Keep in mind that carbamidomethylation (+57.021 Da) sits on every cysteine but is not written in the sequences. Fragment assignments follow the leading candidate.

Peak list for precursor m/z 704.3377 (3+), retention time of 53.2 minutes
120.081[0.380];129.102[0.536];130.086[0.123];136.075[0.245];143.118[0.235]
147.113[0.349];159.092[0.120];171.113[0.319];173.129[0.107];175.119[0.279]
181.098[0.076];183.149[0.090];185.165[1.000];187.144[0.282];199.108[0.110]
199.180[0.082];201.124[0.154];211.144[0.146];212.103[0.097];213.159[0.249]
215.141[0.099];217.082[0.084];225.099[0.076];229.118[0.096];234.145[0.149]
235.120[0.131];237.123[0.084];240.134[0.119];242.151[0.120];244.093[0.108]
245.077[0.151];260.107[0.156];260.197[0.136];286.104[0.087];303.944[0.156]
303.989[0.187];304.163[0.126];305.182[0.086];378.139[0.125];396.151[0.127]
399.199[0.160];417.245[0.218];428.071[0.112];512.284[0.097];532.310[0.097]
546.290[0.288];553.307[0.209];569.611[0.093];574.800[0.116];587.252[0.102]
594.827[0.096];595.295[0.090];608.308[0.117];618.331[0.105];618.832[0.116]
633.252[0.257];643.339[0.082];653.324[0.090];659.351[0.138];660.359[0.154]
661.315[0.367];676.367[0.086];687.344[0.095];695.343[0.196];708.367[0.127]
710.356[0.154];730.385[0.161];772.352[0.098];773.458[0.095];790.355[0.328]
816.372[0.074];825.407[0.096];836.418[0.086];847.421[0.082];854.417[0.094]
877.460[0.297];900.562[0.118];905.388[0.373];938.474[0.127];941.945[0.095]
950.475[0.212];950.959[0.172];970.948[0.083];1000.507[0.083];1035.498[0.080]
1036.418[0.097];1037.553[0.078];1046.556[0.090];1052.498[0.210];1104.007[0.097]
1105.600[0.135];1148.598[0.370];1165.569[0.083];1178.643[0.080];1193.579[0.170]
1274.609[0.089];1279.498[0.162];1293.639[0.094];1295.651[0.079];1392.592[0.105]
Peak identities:
120.08 F immonium
129.10 y1-H2O
130.09 y1-NH3
136.08 Y immonium
143.12 a2
147.11 y1
171.11 b2
399.20 y3
512.28 y4
659.35 y5
730.39 y6
877.46 y7
970.95 y16²⁺
1274.61 y11
Plausible peptides: {"VAMEDYKDNPAFAFLHDK": "very likely"}
Chemical formula: C96H139N23O29S
Calculated monoisotopic mass: 2109.9830 Da
Mass error: +3.9 ppm
Explained intensity: 20%
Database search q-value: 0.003
Protein match: SURP and G-patch domain-containing protein 1 (SUGP1, Q8IWZ8)
Position in protein: 209-226
Taxon: Homo sapiens
Residues the ladder does not order: V1-A2, M3-K7, D8-A11, H16-D17

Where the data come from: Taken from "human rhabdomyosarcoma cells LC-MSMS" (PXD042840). Sample origin: Homo sapiens. Conditions of this sample: run type: blank. Proteolysis was carried out with trypsin. Instrument = Q Exactive HF; fragmentation = HCD.